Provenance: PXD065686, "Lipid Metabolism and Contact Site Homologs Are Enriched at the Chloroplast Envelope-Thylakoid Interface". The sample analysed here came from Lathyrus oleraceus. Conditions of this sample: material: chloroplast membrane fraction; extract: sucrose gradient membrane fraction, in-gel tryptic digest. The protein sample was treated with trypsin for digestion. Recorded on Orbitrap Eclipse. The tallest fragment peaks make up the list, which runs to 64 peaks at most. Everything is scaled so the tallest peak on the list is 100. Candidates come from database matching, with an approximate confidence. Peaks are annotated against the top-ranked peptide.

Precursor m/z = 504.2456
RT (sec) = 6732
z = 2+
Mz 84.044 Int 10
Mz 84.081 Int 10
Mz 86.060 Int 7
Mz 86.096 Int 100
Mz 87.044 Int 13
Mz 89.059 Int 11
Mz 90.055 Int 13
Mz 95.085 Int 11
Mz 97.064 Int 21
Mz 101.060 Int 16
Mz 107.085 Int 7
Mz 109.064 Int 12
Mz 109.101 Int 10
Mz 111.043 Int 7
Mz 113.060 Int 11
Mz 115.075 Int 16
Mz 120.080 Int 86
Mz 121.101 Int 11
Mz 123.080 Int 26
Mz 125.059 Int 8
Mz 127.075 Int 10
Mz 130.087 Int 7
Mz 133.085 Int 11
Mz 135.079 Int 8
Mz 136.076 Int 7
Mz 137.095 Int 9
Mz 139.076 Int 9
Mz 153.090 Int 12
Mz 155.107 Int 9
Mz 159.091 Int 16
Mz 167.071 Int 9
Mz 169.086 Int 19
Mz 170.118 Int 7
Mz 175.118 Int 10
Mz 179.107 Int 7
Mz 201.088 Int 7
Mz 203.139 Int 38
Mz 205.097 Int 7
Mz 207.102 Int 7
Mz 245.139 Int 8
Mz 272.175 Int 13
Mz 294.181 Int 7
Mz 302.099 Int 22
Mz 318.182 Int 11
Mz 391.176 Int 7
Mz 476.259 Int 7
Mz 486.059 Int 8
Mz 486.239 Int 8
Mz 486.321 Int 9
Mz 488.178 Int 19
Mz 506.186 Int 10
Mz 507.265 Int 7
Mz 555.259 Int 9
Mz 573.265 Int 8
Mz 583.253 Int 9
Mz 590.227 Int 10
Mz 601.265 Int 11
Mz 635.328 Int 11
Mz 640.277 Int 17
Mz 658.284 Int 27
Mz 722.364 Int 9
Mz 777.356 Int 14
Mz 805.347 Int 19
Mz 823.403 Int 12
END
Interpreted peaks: imm E-H2O = 84.044, imm L/I = 86.096, y1 = 90.055, imm F = 120.080, imm W = 159.091, y2 = 203.139, int. GF = 205.097, b3 = 302.099, int. LGF = 318.182, b4 = 488.178, a5 = 573.265, b5-H2O = 583.253, b5 = 601.265, b6-H2O = 640.277, b6 = 658.284, a7 = 777.356, b7 = 805.347
Peptide call: N[Deamidated]GEWLGFLA, probability 98%
Modified residues: deamidation on N1
Elemental formula: C48H66N10O14
Precursor mass error: +0.6 ppm
Bonds covered: 6 of 8
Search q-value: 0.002
Source protein: Protein PROTON GRADIENT REGULATION 5 (KIW84_063419, A0A9D5A785)
Taxon: Pisum sativum
Observed mass: 1006.477 Da
Stretches of unproven order: N1-E3